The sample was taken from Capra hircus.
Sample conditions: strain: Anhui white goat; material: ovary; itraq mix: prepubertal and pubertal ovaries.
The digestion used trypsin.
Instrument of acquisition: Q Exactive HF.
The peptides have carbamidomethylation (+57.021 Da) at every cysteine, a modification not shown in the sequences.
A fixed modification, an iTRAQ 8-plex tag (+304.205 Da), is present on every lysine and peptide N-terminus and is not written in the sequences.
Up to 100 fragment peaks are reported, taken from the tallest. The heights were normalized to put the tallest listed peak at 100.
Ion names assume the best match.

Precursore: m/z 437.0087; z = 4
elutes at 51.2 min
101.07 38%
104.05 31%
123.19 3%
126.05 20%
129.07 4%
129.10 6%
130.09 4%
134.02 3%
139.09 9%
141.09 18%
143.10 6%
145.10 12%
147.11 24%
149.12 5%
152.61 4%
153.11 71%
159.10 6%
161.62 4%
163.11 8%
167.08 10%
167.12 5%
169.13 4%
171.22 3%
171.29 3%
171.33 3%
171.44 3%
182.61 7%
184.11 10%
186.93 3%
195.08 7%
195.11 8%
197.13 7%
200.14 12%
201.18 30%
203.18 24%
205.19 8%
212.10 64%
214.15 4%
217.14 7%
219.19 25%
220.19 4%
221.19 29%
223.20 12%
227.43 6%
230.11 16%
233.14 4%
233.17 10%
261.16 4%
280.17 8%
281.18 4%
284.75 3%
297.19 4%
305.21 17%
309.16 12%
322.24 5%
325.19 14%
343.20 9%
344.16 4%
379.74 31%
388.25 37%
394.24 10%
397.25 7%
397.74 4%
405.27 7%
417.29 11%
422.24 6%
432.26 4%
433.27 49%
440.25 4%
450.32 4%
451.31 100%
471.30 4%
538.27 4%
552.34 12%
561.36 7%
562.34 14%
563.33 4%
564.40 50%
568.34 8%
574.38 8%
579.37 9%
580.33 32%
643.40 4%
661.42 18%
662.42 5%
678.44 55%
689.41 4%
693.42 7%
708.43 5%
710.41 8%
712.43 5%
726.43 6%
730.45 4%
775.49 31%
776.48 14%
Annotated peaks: {"451.31": "y(1)", "579.37": "y(2)", "710.41": "y(3)", "433.27": "b(1)", "580.33": "b(2)", "693.42": "b(3)", "561.36": "y(2)-H2O", "562.34": "y(2)-NH3", "405.27": "a(1)", "552.34": "a(2)", "101.07": "imm(Q)", "104.05": "imm(M)", "305.21": "intact tag"}
Candidate peptides:
- QFLTQLMQK (0.98)
Mods: only the fixed ones; Chemical formula: C65[13C]14H133N19[15N]2O20S; Monoisotopic mass: 1744.0167 Da; Precursor mass error: -6.3 ppm; Protein: Splicing factor 3A subunit 1 (SF3A1, A0A452F5T9)